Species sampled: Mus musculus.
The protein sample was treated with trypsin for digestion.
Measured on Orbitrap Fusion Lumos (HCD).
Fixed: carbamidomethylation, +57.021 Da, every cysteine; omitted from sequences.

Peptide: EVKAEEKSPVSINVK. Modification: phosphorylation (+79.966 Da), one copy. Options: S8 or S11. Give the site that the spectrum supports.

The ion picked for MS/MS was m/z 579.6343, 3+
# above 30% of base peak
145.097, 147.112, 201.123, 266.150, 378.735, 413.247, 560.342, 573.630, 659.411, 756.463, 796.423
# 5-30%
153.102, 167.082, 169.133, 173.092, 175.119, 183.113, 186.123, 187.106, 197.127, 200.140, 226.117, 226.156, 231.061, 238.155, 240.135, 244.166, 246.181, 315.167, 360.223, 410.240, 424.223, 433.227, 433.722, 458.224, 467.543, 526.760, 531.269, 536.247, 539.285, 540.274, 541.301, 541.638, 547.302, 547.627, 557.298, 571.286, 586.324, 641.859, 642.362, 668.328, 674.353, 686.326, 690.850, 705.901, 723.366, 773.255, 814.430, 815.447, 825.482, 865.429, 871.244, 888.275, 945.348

The fragment evidence, y7(2+) at 378.735, y5 at 560.342 and y7 at 756.463, agrees with S8 but not with S11. S8 bears the modification, and the peptide is EVKAEEKS(ph)PVSINVK.

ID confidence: very strong, 99%
Identified fragments: y1 = 147.112 | y2 = 246.181 | y3 = 360.223 | y5 = 560.342 | y6 = 659.411 | y7 = 756.463 | y7(2+) = 378.735 | y12(2+) = 690.850 | b5 = 557.298 | b6 = 686.326 | b7 = 814.430 | y8-H3PO4 = 825.482 | y8-H3PO4(2+) = 413.247 | y12-H3PO4(2+) = 641.859 | y13-H3PO4(2+) = 705.901 | b4-H2O = 410.240 | b5-H2O = 539.285 | b5-NH3 = 540.274 | b6-H2O = 668.328 | b7-H2O = 796.423 | a2 = 201.123 | parent-H2O(3+) = 573.630 | internal PV-CO = 169.133 | internal VS = 187.106 | internal PV = 197.127 | internal KA = 200.140 | internal SIN = 315.167 | internal KAEE = 458.224 | y12-H3PO4(2+)+i = 642.362